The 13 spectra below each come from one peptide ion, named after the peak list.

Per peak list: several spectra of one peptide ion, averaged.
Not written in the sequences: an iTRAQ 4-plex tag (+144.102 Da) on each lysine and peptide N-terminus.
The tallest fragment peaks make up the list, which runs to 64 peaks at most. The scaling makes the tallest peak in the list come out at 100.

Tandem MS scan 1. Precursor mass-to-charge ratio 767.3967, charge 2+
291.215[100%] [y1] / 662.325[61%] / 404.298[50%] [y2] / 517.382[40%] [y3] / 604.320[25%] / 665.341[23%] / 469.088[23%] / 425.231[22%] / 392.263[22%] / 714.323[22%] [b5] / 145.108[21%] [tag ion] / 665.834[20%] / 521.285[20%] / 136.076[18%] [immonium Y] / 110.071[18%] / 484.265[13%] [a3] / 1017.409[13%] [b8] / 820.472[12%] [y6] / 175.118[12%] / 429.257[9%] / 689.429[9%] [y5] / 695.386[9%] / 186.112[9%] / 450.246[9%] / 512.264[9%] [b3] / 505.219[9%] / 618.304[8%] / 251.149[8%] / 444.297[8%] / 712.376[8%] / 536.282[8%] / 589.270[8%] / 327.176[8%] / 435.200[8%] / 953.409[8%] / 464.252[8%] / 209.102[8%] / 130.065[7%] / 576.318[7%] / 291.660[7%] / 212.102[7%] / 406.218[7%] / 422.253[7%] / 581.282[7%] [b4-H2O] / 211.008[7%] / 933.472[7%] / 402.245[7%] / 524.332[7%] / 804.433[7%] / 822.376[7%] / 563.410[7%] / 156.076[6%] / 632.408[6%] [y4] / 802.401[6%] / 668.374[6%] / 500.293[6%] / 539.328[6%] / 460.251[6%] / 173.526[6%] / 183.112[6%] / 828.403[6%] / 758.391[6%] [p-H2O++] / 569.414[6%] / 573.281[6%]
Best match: YGFSDMGDIIK
Probability correct: 0.99
Next best: none found
PTMs: only the fixed ones; Backbone bonds with an ion: 7 of 10

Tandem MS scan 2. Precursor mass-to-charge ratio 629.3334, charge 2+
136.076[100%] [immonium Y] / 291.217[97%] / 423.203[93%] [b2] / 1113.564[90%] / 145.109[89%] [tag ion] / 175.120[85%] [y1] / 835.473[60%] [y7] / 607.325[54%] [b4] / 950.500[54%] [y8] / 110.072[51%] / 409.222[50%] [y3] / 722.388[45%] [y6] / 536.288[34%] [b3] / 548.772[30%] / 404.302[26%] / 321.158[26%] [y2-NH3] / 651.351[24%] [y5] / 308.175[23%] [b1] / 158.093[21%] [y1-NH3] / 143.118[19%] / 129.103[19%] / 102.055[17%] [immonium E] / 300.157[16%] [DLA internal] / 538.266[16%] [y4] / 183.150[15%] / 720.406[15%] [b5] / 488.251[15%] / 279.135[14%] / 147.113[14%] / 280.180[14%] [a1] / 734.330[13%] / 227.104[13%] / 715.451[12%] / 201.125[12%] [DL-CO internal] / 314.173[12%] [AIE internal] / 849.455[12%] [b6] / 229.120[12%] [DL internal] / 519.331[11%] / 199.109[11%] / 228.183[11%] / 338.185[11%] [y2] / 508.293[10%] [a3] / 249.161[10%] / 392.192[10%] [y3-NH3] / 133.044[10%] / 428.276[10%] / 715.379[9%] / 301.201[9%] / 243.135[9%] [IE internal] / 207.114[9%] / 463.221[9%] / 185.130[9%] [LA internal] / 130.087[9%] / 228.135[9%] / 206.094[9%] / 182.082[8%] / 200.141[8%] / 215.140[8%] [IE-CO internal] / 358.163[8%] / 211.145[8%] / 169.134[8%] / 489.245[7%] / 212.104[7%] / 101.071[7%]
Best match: YDLAIEAYR
Probability correct: 0.99
Next best: none found
PTMs: only the fixed ones; Backbone bonds with an ion: 8 of 8; Source protein: Hsp70-Hsp90 organising protein (HOP, Q8ILC1); Residues: 334-342

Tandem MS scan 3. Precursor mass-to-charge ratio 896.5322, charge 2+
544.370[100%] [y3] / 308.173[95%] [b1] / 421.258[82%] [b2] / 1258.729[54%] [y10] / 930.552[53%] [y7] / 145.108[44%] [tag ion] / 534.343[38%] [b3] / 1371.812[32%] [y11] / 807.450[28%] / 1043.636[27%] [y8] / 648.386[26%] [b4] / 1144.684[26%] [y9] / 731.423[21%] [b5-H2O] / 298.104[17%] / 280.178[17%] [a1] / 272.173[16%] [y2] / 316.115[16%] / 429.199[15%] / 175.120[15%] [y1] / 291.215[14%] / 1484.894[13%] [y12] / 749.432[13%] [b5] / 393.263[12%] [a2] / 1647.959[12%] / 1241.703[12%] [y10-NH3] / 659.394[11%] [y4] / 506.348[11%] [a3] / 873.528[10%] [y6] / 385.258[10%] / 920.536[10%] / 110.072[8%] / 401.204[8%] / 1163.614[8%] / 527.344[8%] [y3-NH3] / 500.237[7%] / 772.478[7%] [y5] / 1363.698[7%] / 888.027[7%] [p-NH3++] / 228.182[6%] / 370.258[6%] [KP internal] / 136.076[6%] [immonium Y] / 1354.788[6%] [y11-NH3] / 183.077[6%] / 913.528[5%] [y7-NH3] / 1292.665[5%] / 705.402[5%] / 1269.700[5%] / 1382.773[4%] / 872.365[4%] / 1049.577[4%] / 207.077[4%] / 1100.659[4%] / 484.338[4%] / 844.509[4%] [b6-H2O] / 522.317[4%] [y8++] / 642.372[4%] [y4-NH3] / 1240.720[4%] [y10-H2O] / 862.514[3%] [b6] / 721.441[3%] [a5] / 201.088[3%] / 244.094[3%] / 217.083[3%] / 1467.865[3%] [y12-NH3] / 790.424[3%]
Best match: YIINTIGTIDKPR
Probability correct: 0.99
Next best: none found
PTMs: only the fixed ones; Backbone bonds with an ion: 12 of 12; Source protein: Falcilysin (FLN, Q76NL8); Residues: 1100-1112

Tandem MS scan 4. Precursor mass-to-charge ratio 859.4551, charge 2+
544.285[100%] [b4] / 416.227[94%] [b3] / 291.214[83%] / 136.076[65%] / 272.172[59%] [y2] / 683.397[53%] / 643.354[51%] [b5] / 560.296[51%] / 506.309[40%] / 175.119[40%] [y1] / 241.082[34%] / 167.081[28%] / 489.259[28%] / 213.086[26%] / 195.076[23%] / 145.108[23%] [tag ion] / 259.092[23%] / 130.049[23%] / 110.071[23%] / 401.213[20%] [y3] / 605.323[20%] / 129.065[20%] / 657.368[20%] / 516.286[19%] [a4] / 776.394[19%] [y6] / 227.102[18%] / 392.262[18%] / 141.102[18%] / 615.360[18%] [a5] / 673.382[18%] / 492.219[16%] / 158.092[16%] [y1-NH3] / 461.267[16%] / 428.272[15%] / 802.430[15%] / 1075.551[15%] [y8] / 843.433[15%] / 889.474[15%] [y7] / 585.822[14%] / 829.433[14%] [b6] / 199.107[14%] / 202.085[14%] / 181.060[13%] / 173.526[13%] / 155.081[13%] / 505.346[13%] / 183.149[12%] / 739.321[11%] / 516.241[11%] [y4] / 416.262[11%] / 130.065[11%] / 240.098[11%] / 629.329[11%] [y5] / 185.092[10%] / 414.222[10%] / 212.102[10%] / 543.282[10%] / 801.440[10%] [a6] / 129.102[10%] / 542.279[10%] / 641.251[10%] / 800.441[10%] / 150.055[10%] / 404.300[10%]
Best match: VGDQVWLFIDEPR
Probability correct: 0.99
Next best: none found
PTMs: only the fixed ones; Backbone bonds with an ion: 10 of 12

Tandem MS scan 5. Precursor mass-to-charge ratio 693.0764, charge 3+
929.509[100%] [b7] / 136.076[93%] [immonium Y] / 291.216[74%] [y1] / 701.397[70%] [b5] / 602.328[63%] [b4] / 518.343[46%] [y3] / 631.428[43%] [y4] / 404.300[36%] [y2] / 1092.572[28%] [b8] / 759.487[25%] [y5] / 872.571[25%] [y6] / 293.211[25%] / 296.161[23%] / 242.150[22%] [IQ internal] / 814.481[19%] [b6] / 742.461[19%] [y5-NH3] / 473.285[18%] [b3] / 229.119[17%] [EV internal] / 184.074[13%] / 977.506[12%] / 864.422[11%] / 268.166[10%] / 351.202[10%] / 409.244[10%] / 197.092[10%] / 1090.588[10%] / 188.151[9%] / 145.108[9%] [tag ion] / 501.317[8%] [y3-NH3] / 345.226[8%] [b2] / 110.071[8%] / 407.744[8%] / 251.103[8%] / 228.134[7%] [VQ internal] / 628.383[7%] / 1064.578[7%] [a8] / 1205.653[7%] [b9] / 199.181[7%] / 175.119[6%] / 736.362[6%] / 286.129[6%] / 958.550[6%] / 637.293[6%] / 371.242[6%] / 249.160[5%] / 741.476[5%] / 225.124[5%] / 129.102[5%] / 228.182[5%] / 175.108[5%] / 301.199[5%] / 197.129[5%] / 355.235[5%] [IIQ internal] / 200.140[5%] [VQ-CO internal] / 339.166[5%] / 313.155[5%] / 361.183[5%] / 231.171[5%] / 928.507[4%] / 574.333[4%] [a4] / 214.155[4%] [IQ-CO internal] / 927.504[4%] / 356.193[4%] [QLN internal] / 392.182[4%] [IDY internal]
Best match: TVQEVIDYIIQLNIK
Probability correct: 0.99
Next best: none found
PTMs: only the fixed ones; Backbone bonds with an ion: 13 of 14

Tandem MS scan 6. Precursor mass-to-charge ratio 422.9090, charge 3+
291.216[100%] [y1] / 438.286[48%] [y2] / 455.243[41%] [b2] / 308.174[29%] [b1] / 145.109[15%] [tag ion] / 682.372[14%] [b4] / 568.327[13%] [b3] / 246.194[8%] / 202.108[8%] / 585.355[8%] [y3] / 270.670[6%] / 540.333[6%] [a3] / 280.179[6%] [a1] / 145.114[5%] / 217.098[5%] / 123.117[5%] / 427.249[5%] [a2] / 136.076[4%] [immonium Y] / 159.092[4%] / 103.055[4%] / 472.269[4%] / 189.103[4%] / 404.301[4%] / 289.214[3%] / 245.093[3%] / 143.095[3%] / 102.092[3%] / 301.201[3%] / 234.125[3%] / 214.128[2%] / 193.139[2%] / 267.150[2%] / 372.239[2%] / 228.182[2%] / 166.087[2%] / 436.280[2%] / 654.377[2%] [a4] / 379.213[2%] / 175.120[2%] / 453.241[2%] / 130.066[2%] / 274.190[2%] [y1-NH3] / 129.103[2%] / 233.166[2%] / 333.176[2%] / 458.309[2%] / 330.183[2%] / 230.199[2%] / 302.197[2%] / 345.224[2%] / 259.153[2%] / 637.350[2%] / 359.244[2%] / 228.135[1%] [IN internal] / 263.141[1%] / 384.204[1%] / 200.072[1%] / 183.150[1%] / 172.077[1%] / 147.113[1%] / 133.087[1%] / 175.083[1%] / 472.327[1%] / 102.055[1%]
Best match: YFINFFK
Probability correct: 0.99
Next best: none found
PTMs: only the fixed ones; Backbone bonds with an ion: 6 of 6

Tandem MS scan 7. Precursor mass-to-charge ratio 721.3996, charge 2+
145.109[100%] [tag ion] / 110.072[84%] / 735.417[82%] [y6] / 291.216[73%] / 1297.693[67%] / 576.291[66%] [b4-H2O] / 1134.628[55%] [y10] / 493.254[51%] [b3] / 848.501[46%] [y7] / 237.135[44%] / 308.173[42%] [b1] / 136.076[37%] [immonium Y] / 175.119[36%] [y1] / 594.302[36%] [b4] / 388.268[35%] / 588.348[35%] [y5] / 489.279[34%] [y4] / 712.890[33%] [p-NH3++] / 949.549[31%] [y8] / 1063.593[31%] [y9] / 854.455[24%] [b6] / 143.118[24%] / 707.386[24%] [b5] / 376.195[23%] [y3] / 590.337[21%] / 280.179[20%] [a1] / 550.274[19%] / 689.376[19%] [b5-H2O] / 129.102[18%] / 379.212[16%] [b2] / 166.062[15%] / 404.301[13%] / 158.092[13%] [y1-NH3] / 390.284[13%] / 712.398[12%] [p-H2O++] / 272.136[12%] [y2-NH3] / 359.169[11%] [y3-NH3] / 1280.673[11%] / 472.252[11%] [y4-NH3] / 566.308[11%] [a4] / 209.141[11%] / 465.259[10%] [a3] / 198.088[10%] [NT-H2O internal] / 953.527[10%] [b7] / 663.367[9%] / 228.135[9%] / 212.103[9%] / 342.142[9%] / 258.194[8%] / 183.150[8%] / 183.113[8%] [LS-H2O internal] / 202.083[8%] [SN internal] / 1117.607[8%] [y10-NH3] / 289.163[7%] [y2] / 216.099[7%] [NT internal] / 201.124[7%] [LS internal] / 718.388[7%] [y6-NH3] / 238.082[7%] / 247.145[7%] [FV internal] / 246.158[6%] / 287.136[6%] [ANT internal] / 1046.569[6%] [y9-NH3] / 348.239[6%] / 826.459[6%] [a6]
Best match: YANTIFVLSNR
Probability correct: 0.99
Next best: none found
PTMs: only the fixed ones; Backbone bonds with an ion: 10 of 10; Source protein: Multidrug resistance protein 1 (PF3D7_0523000, Q7K6A5); Residues: 628-638

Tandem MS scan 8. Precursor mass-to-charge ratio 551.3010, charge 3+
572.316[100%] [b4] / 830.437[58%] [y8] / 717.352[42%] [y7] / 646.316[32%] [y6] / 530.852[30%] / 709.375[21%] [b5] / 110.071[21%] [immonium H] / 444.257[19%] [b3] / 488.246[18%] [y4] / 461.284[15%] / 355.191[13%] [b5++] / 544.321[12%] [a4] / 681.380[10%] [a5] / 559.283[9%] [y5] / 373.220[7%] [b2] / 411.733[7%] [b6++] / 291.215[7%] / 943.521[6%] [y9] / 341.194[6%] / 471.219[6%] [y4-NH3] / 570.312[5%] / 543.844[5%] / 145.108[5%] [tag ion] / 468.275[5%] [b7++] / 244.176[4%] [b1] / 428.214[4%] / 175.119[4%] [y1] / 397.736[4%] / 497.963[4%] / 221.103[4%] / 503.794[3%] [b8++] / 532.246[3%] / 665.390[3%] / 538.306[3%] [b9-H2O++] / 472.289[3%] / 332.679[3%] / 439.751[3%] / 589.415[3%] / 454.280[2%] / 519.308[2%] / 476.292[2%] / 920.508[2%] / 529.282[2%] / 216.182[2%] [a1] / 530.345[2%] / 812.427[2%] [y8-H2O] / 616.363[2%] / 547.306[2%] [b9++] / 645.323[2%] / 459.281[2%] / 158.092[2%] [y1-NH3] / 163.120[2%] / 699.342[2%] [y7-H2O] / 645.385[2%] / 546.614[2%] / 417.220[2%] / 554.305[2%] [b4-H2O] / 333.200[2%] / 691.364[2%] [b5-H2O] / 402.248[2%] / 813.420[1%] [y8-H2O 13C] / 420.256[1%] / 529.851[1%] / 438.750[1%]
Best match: VEAQHILASAPTDR
Probability correct: 0.99
Next best: none found
PTMs: only the fixed ones; Backbone bonds with an ion: 11 of 13

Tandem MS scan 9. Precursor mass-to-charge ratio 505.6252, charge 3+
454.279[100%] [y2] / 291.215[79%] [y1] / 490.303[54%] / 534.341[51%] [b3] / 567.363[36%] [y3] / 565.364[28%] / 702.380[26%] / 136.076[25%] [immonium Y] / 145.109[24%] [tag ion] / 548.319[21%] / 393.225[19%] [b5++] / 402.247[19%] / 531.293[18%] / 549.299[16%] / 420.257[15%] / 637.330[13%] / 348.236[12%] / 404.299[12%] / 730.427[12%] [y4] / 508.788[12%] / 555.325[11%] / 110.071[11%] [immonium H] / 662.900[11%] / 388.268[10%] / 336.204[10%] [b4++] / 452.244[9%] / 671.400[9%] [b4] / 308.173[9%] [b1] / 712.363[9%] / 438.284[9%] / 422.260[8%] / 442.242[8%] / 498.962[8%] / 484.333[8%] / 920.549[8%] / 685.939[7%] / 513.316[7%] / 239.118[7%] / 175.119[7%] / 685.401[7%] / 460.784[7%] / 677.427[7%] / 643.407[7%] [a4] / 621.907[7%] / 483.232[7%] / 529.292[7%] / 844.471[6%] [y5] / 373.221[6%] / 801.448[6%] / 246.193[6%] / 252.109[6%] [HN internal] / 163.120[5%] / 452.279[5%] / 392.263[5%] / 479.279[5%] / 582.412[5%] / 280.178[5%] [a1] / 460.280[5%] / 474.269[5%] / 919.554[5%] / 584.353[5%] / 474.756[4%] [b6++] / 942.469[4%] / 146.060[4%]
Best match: YLIHNYIYK
Probability correct: 0.99
Next best: none found
PTMs: only the fixed ones; Backbone bonds with an ion: 7 of 8

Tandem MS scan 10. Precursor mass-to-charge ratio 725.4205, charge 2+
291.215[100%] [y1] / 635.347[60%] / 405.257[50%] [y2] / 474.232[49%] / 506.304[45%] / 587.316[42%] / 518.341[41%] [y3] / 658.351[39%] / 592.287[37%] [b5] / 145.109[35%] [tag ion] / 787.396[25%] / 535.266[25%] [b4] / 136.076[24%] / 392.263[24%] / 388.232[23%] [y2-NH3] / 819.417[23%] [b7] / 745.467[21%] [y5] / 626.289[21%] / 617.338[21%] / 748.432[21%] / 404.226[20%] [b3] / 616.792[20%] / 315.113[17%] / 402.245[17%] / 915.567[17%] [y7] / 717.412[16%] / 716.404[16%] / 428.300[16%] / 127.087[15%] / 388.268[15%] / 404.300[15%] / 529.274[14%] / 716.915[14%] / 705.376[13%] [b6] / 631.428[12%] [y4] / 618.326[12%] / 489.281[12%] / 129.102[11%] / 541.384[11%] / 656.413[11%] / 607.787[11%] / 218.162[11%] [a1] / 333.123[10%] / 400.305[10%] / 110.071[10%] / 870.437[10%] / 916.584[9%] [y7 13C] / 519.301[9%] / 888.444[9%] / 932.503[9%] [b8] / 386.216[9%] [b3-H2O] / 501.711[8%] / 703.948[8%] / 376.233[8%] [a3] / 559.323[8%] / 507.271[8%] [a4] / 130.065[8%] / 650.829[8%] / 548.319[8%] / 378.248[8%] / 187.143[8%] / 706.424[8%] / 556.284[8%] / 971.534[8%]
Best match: TSAMGINIINK
Probability correct: 0.99
Next best: none found
PTMs: only the fixed ones; Backbone bonds with an ion: 8 of 10

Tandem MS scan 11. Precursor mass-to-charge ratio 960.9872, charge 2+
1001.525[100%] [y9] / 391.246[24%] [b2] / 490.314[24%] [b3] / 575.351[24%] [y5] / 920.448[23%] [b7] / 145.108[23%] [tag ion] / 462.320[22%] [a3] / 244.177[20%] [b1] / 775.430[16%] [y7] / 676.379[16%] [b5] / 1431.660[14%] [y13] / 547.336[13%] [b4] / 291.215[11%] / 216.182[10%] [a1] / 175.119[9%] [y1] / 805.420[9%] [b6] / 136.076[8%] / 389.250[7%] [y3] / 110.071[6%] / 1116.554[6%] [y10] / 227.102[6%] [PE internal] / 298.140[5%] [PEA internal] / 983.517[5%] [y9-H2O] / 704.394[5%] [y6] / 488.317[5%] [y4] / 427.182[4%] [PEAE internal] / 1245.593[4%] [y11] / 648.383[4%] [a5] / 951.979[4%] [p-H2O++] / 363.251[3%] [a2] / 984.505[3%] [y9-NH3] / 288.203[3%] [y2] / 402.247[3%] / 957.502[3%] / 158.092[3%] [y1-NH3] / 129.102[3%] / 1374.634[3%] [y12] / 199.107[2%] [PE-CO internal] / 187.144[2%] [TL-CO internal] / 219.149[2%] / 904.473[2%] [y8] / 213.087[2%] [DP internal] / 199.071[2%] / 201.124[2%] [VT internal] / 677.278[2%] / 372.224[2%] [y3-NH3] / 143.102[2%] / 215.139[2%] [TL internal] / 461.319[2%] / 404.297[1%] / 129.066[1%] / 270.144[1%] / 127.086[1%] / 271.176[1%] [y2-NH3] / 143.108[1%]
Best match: VFVGEEDPEAESVTLR
Probability correct: 0.99
Next best: none found
PTMs: only the fixed ones; Backbone bonds with an ion: 15 of 15

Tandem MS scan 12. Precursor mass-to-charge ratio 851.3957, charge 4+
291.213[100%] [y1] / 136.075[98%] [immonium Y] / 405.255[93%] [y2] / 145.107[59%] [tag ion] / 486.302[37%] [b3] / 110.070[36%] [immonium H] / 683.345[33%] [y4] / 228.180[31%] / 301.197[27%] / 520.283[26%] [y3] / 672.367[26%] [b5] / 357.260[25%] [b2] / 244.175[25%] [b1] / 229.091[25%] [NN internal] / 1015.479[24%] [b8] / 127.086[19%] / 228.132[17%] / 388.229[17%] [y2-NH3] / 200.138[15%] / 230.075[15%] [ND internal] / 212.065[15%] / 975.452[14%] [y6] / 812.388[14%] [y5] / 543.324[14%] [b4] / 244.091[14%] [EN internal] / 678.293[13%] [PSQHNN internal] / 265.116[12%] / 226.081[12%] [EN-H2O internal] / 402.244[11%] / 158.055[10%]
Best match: VIEGENNDMNVPSQHNNFLMYEYDNK
Probability correct: 0.90
Next best: none found
PTMs: only the fixed ones; Backbone bonds with an ion: 12 of 25

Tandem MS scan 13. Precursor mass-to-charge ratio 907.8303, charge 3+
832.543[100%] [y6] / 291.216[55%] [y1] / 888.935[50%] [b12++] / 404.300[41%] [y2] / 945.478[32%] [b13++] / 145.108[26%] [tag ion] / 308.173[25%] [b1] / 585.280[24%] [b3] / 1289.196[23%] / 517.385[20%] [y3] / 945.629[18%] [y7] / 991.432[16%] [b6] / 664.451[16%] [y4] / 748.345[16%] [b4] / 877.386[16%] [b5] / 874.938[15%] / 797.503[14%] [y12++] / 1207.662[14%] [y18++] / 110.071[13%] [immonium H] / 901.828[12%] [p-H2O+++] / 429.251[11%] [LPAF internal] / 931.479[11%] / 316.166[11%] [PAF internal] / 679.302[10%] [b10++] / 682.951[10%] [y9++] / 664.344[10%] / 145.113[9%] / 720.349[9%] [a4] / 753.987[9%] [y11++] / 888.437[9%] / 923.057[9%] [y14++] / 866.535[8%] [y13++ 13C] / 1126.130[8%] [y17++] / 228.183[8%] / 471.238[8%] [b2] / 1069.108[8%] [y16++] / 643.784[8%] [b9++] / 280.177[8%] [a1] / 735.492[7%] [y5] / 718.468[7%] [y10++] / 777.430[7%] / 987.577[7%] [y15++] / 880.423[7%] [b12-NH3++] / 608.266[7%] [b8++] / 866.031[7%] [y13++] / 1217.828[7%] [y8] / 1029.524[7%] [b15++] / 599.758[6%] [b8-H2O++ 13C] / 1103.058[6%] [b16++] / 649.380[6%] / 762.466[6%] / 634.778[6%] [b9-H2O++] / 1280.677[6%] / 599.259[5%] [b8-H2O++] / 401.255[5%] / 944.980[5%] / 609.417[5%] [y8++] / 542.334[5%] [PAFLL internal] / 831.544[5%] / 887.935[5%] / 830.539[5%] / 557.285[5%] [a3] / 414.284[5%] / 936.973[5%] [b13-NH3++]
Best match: YYNYENHSAAFKLPAFLLK
Probability correct: 0.99
Next best: none found
PTMs: only the fixed ones; Backbone bonds with an ion: 18 of 18

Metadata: The analysed material came from Plasmodium falciparum. Fragmentation was carried out by HCD.